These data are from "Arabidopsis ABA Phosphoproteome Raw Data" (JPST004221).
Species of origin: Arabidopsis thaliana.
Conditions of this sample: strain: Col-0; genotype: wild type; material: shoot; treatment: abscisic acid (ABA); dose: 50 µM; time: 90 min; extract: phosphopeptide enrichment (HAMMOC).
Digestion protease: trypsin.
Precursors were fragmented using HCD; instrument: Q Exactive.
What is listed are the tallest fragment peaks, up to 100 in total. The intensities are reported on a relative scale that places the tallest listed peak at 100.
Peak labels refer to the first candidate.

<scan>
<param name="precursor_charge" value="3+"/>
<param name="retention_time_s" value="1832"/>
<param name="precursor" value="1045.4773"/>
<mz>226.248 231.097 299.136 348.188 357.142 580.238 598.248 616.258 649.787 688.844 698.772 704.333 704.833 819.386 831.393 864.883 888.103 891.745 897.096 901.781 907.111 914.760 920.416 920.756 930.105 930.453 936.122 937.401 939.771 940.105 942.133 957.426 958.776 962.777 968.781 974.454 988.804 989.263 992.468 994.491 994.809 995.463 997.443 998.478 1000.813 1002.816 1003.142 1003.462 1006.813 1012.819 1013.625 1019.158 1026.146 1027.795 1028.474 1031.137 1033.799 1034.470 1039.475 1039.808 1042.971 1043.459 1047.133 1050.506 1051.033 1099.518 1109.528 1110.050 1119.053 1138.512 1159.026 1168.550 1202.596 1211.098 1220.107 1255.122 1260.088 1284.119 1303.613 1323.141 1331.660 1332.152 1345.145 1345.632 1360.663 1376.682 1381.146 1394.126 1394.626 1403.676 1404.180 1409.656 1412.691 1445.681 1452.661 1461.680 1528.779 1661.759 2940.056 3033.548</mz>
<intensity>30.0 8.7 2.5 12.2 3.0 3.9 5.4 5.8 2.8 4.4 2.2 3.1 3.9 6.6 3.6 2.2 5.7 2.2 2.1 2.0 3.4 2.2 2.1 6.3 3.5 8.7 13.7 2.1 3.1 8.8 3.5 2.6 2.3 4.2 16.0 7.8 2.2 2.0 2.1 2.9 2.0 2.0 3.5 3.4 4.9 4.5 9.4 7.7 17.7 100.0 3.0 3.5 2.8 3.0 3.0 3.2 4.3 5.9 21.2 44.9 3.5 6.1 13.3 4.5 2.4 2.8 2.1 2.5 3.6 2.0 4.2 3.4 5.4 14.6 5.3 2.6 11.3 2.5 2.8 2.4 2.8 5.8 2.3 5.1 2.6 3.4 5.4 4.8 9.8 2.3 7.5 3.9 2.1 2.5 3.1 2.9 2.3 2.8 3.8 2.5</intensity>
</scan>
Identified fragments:
m/z 348.188: y(3) +SNK
m/z 819.386: y(8)
m/z 1376.682: y(14)
m/z 688.844: y(14)++
m/z 1042.971: y(20)++
m/z 1099.518: y(21)++ +L
m/z 1260.088: y(24)++ +PSH
m/z 1303.613: y(25)++ +S
m/z 939.771: y(28)+++ +GPG
m/z 1452.661: y(29)++ +S
m/z 968.781: y(29)+++
m/z 231.097: b(2) +TE
m/z 616.258: b(7)
m/z 937.401: b(10) +PSH
m/z 704.333: b(14)++
m/z 1394.126: b(28)++
m/z 1034.470: y(20)-NH3++
m/z 1119.053: y(22)-H3PO4++
m/z 1159.026: y(22)-H2O++
m/z 1211.098: y(24)-H3PO4++
m/z 1331.660: y(27)-H3PO4++
m/z 1403.676: y(29)-H3PO4++
m/z 357.142: b(4)-H2O
m/z 598.248: b(7)-H2O
m/z 1109.528: b(23)-H3PO4++
m/z 1345.145: b(28)-H3PO4++
m/z 1012.819: p-H3PO4+++
m/z 1039.475: p-H2O+++
m/z 1039.808: p-NH3+++
m/z 299.136: int SGPG
m/z 704.833: b(14)++ iso1
m/z 940.105: y(28)+++ iso1
m/z 1332.152: y(27)-H3PO4++ iso1
m/z 1394.626: b(28)++ iso1
m/z 1404.180: y(29)-H3PO4++ iso1
Possible sequences:
  TESGPGSPSHLSNRPSS(ph)GGSVTRPSTADSNK: tentative
  TESGPGSPSHLSNRPS(ph)SGGSVTRPSTADSNK: doubtful
  TESGPGSPSHLS(ph)NRPSSGGSVTRPSTADSNK: doubtful